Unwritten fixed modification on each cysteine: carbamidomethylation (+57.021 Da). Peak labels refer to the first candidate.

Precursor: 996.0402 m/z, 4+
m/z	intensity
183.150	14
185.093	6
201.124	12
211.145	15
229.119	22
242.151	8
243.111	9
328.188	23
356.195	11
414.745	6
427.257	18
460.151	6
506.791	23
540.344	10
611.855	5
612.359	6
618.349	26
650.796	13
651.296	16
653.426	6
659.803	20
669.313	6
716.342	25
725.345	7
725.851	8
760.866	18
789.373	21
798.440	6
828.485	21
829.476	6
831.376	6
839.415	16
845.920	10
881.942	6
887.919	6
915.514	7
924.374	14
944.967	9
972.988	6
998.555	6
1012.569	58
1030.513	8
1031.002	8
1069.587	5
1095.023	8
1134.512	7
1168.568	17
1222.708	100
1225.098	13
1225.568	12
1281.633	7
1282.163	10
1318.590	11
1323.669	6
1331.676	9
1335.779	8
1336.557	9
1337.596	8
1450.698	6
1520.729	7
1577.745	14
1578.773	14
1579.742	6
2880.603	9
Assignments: y6 (618.349) | y8 +PL (828.485) | y8^2 (414.745) | y9 +S (915.514) | y10 +P (1012.569) | y10^2 (506.791) | y12 +PL (1222.708) | y12^2 (611.855) | y13 +L (1335.779) | b4 (460.151) | b8 (924.374) | b10 +PI (1134.512) | b13^2 +TTL (725.345) | b14 +A (1520.729) | b14^2 (760.866) | b15 +G (1577.745) | b15^2 (789.373) | b16^2 +I (845.920) | b25^2 (1323.669) | b12-H2O (1318.590) | b12-H2O^2 (659.803) | b13-H2O^2 (716.342) | b19-NH3^2 (972.988) | int PI-CO (183.150) | int PS (185.093) | int SL (201.124) | int PI (211.145) | int DL (229.119) | int QL (242.151) | int NQ (243.111) | int LNQ (356.195) | y12^2 iso1 (612.359) | b13^2 iso1 (725.851)
Candidates, best first: {"[+42.0106]-MNGDMPHVPITTLAGIASLTDLLNQLPLPSPLPATTTK": "90%"}
PTMs: acetylation on the N-terminus | Formula: C177H294N44O55S2 | Share of listed intensity explained: 64% | Taxon: Homo sapiens | Precursor neutral mass: 3980.132 Da | Residues whose order the peaks leave open: M1-D4, M5-V8, P9-I10, T11-L13, A17-Q25, P27-L28, P31-L32, P33-K38

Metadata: The specimen is from Homo sapiens. Recorded for this sample: material: cell line; clinical group: cervical cancer; strain: ME180C13. Protease used: trypsin. Fragmentation technique: HCD.